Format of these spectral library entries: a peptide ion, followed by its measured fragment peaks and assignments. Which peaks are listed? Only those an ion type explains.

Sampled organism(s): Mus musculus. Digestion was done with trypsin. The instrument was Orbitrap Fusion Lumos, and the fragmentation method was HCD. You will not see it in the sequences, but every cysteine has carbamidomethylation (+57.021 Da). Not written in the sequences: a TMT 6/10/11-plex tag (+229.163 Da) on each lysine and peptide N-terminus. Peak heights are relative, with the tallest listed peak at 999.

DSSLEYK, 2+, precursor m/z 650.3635
136.076: 41 <immonium Y>; 230.170: 999 <cleaved tag>; 345.197: 273 <b1>; 376.275: 443 <y1>; 404.234: 81 <a2>; 432.229: 120 <b2>; 491.267: 86 <a3>; 501.250: 42 <b3-H2O>; 519.261: 279 <b3>; 539.338: 351 <y2>;
604.351: 131 <a4>; 632.344: 264 <b4>; 641.357: 54 <prec-H2O++>; 668.381: 193 <y3>; 733.391: 103 <a5>; 761.387: 496 <b5>; 781.465: 65 <y4>; 868.499: 99 <y5>; 896.455: 70 <a6>; 924.455: 105 <b6>;
955.529: 281 <y6>
Confidence: 99%

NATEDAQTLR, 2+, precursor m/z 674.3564
158.092: 75 <y1-NH3>; 175.119: 397 <y1>; 187.144: 84 <internal-TL-CO>; 200.103: 44 <internal-AQ>; 215.139: 64 <internal-TL>; 230.170: 843 <cleaved tag>; 271.176: 98 <y2-NH3>; 288.203: 98 <y2>; 316.218: 93 <a1>; 344.213: 286 <b1>;
372.224: 73 <y3-NH3>; 387.255: 93 <a2>; 389.250: 43 <y3>; 415.250: 174 <b2>; 516.297: 177 <b3>; 588.346: 999 <y5>; 617.344: 52 <a4>; 645.340: 218 <b4>; 665.352: 67 <prec-H2O++>; 665.843: 139 <prec-NH3++>;
686.345: 39 <y6-NH3>; 703.373: 142 <y6>; 742.354: 35 <b5-H2O>; 743.339: 47 <b5-NH3>; 760.367: 956 <b5>; 803.405: 42 <a6>; 831.404: 380 <b6>; 931.466: 66 <a7>; 933.461: 146 <y8>; 959.461: 254 <b7>;
1004.500: 208 <y9>; 1032.514: 35 <a8>; 1042.500: 105 <b8-H2O>; 1060.510: 98 <b8>
Confidence: 99%

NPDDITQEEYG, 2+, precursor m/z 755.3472
136.076: 199 <immonium Y>; 185.092: 27 <internal-PD-CO>; 212.103: 25 <internal-TQ-H2O>; 213.086: 27 <internal-PD>; 230.113: 125 <internal-TQ>; 230.170: 251 <cleaved tag>; 239.102: 116 <y2>; 240.097: 43 <internal-QE-H2O>; 241.082: 111 <internal-EE-H2O>; 258.108: 44 <internal-QE>;
259.092: 32 <internal-EE>; 316.218: 35 <a1>; 328.112: 41 <internal-PDD>; 344.213: 240 <b1>; 359.155: 23 <internal-TQE>; 441.266: 21 <b2>; 556.291: 177 <b3>; 653.309: 23 <b4-H2O>; 671.319: 999 <b4>; 784.402: 283 <b5>;
857.458: 31 <a6>; 867.440: 140 <b6-H2O>; 885.450: 120 <b6>; 985.512: 27 <a7>; 995.498: 23 <b7-H2O>; 1013.509: 81 <b7>; 1114.556: 21 <a8>; 1142.551: 44 <b8>; 1271.595: 26 <b9>
Confidence: 99%

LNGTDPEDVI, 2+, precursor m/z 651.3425
185.092: 17 <internal-DP-CO>; 199.107: 46 <internal-PE-CO>; 213.087: 48 <internal-DP>; 227.102: 103 <internal-PE>; 230.170: 250 <cleaved tag>; 231.170: 36 <y2>; 315.259: 77 <a1>; 324.119: 26 <internal-DPE-H2O>; 342.129: 386 <internal-DPE>; 343.254: 187 <b1>;
457.156: 27 <internal-DPED>; 457.297: 73 <b2>; 514.319: 48 <b3>; 587.371: 58 <a4>; 597.355: 26 <b4-H2O>; 615.366: 105 <b4>; 712.382: 53 <b5-H2O>; 713.366: 45 <b5-NH3>; 730.393: 999 <b5>; 928.492: 28 <a7>;
956.489: 56 <b7>; 1053.506: 17 <b8-H2O>; 1054.489: 20 <b8-NH3>; 1071.515: 334 <b8>
Confidence: 99%

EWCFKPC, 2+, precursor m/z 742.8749
120.081: 31 <immonium F>; 159.092: 34 <immonium W>; 179.048: 37 <y1>; 230.170: 999 <cleaved tag>; 276.101: 112 <y2>; 331.218: 200 <a1>; 359.212: 365 <b1>; 517.296: 72 <a2>; 545.291: 131 <b2>; 596.324: 40 <b5-H2O++>;
605.327: 161 <b5++>; 633.359: 45 <y3>; 665.365: 58 <internal-CFK>; 677.327: 130 <a3>; 705.322: 288 <b3>; 780.428: 74 <y4>; 824.395: 120 <a4>; 851.444: 56 <internal-WCFK>; 852.388: 154 <b4>; 940.459: 52 <y5>;
1126.537: 65 <y6>
Confidence: 99%